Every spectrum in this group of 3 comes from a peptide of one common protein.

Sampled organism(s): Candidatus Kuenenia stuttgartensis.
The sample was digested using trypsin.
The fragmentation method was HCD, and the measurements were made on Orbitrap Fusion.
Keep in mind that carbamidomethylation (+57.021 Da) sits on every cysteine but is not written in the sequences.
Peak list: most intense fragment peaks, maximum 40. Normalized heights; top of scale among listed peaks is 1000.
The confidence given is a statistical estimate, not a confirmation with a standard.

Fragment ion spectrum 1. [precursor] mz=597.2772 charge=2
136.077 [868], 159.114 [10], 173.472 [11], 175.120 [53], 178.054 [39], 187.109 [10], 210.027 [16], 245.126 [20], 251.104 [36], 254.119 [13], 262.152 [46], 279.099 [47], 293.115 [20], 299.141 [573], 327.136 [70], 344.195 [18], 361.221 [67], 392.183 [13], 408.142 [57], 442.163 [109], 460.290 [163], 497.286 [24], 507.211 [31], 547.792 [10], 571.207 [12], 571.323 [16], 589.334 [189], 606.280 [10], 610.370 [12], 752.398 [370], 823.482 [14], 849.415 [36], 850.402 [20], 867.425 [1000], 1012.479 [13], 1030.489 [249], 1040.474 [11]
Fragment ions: y1 = 175.120, y2 = 262.152, y3 = 361.221, y4 = 460.290, y5 = 589.334, y6 = 752.398, y7 = 867.425, y8 = 1030.489, b2 = 327.136, b3 = 442.163, y2-NH3 = 245.126, y3-NH3 = 344.195, y5-H2O = 571.323, y7-H2O = 849.415, y7-NH3 = 850.402, y8-H2O = 1012.479, a2 = 299.141, int. VS-CO = 159.114, int. VS = 187.109, int. YD-CO = 251.104, int. YD = 279.099, int. YE = 293.115, int. YEV = 392.183, int. DYE = 408.142, int. DYEV = 507.211, int. YDYE = 571.207, immonium Y = 136.077
Putative IDs:
1) YYDYEVVSR [firm, 99%]

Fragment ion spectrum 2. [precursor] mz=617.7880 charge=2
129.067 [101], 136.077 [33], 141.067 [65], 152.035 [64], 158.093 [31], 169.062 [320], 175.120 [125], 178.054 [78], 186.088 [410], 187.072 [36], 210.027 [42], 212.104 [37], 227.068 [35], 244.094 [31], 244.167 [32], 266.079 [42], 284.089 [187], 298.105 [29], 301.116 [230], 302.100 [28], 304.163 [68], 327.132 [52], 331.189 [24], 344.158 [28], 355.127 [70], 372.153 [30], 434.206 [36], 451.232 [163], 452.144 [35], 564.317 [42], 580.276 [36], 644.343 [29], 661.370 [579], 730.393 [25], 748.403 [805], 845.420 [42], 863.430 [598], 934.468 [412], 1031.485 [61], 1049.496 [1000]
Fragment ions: y1 = 175.120, y2 = 304.163, y3 = 451.232, y4 = 564.317, y5 = 661.370, y5(2+) = 331.189, y6 = 748.403, y7 = 863.430, y8 = 934.468, y9 = 1049.496, b2 = 186.088, b3 = 301.116, b4 = 372.153, y3-NH3 = 434.206, y5-NH3 = 644.343, y6-H2O = 730.393, y7-H2O = 845.420, y9-H2O = 1031.485, y10-H2O(2+) = 580.276, b2-NH3 = 169.062, b3-NH3 = 284.089, b4-NH3 = 355.127, a2 = 158.093, a4 = 344.158, int. DA = 187.072, int. QD = 244.094, int. DAD = 302.100
Putative IDs:
1) GQDADSPIFER [firm, 99%]

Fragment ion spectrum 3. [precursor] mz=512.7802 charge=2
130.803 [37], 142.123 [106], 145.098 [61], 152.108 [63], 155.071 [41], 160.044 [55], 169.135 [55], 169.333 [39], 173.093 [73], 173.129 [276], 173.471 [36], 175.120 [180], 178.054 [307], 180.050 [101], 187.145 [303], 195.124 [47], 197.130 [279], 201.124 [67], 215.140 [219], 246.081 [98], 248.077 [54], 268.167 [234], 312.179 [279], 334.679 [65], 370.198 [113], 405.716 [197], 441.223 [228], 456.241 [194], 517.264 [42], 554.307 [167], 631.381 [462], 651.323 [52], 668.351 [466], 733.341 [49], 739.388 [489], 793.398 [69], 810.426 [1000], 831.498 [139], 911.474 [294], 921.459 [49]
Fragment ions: y1 = 175.120, y2 = 312.179, y3 = 441.223, y4 = 554.307, y5 = 668.351, y5(2+) = 334.679, y6 = 739.388, y6(2+) = 370.198, y7 = 810.426, y7(2+) = 405.716, y8 = 911.474, y8(2+) = 456.241, b2 = 215.140, y5-NH3 = 651.323, y7-NH3 = 793.398, b2-H2O = 197.130, b3-H2O = 268.167, a2 = 187.145, int. TA-CO = 145.098, int. TA = 173.093
Putative IDs:
1) LTAANIEHR [firm, 99%]

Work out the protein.
GDP-4-keto-6-deoxy-D-mannose 3-dehydratase (rfbE_4, A0A2C9CFW4, Kuenenia stuttgartiensis).

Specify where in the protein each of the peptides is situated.
GQDADSPIFER (219-229), LTAANIEHR (321-329), YYDYEVVSR (344-352).

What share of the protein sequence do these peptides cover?
That is 29 of 386 residues, so 8%.